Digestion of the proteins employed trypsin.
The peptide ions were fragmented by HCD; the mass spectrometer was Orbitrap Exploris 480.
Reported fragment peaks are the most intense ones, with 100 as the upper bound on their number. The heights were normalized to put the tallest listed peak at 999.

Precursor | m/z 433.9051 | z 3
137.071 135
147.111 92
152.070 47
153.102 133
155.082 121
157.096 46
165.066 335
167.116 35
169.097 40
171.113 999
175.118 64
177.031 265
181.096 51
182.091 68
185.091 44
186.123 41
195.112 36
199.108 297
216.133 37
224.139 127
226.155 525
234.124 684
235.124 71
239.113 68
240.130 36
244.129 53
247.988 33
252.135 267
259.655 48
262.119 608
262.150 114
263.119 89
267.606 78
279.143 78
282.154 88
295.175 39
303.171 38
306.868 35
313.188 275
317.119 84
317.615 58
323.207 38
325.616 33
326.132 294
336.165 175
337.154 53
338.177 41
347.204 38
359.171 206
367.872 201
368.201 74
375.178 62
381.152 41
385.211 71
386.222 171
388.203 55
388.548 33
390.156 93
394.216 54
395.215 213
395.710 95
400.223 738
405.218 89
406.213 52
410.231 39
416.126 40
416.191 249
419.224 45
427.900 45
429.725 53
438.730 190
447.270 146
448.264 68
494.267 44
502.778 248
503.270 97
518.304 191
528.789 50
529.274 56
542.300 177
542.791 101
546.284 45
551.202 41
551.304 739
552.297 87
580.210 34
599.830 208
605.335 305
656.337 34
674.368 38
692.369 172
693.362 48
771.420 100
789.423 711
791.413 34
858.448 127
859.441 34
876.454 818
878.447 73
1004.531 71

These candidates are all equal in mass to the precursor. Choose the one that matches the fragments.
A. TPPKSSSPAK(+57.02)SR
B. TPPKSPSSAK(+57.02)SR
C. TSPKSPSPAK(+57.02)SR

B, namely TPPKSPSSAK(+57.02)SR.

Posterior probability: 90%
Labelled peaks: SP-28 internal 157.10, PP-28 internal 167.12, a2 171.11, y1 175.12, b2-18 181.10, SP internal 185.09, PP internal 195.11, b2 199.11, KS internal 216.13, y3^2+ 224.14, PK internal 226.16, y4^2+ 259.66, y2 262.15, PKS-18 internal 295.18, y5^2+ 303.17, PKS internal 313.19, PPK internal 323.21, y6-17^2+ 338.18, y10^3+ 367.87, y7^2+ 395.22, y11^3+ 400.22, prec-18^3+ 427.90, y8-18^2+ 429.73, y8^2+ 438.73, y3 447.27, b5-17 494.27, y9^2+ 502.78, y4 518.30, y10-18^2+ 542.30, y10-17^2+ 542.79, y10^2+ 551.30, y11^2+ 599.83, y5 605.34, y6 692.37, y7 789.42, y8-18 858.45, y8 876.45